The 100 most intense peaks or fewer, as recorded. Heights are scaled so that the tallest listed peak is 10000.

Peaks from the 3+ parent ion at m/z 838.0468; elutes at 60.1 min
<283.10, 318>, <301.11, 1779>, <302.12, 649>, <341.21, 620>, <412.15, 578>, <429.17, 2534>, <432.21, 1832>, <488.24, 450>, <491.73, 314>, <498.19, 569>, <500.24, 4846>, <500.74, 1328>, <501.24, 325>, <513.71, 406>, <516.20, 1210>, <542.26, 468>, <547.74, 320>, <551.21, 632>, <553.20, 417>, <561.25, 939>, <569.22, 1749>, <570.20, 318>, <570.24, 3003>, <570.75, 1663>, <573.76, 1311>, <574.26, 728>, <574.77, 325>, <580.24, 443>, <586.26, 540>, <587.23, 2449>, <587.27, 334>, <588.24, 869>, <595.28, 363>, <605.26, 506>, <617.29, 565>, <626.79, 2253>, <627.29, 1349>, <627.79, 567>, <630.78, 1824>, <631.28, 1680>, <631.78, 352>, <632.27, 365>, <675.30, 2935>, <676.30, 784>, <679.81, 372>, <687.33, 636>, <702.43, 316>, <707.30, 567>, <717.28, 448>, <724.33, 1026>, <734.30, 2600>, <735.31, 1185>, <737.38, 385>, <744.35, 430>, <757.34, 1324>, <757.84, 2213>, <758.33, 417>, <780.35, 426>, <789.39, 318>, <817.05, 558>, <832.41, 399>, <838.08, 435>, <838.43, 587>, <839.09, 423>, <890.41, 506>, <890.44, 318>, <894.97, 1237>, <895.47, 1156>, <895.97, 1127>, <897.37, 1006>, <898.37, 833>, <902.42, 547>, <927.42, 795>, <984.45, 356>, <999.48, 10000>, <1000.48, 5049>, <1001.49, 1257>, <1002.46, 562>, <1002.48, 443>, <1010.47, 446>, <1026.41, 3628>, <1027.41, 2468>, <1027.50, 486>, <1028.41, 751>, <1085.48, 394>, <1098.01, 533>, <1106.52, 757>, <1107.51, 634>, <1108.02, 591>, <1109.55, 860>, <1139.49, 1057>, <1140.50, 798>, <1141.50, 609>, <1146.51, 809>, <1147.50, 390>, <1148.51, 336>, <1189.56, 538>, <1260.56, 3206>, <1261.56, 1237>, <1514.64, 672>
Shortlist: {"(cam)-DQQSAFYEILNM(ox)PNLNEEQR": 0.70}
Annotation: 432.21 is y3, 561.25 is y4, 675.30 is y5, 902.42 is y7, 999.48 is y8, 500.24 is y8++, 1146.51 is y9, 573.76 is y9++, 1260.56 is y10, 630.78 is y10++, 687.33 is y11++, 1106.52 is y18++, 301.11 is b2, 429.17 is b3, 516.20 is b4, 587.23 is b5, 734.30 is b6, 897.37 is b7, 1026.41 is b8, 1139.49 is b9, 491.73 is y8-NH3++, 1098.01 is y18-NH3++, 283.10 is b2-H2O, 412.15 is b3-NH3, 498.19 is b4-H2O, 569.22 is b5-H2O, 570.20 is b5-NH3, 717.28 is b6-NH3, 341.21 is int. ILN, 302.12 is b2 M+1, 500.74 is y8++ M+1, 501.24 is y8++ M+2, 574.26 is y9++ M+1, 574.77 is y9++ M+2, 588.24 is b5 M+1, 631.28 is y10++ M+1, 631.78 is y10++ M+2, 676.30 is y5 M+1, 898.37 is b7 M+1, 1000.48 is y8 M+1, 1001.49 is y8 M+2, 1002.48 is y8 M+3, 1027.41 is b8 M+1, 1028.41 is b8 M+2, 1261.56 is y10 M+1

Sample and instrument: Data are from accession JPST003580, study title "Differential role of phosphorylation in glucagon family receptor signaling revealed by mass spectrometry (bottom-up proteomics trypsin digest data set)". Origin (species): Homo sapiens. The sample: strain: FreeStyle 293-F; material: cells; treatment: vehicle (DMSO); time: 10 min. Peptides were generated by digestion with trypsin.